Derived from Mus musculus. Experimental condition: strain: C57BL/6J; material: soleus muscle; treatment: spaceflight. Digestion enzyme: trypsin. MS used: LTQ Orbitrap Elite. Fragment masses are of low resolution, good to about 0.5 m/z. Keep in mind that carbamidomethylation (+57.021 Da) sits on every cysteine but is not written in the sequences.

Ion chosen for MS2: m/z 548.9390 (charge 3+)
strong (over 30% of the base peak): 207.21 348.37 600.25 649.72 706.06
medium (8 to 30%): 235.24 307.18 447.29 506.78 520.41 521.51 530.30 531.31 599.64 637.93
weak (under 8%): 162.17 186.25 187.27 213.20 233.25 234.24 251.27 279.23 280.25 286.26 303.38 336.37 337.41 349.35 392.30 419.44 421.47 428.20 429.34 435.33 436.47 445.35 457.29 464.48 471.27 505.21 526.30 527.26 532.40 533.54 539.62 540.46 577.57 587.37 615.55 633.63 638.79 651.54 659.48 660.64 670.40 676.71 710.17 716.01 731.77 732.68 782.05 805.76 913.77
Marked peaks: 457.29 y7++; 506.78 y8++; 600.25 y9++; 649.72 y10++; 706.06 y11++; 520.41 y12+++; 235.24 b2+; 348.37 b3+; 447.29 b4+; 207.21 a2+
Peptide candidates:
1. SFLVWVN[Deamidated]EEDHLR: 90%
Explained intensity: 55%
Bond coverage: 6 of 12
Neutral mass: 1643.795 Da
Order not shown by the fragments: N7-R13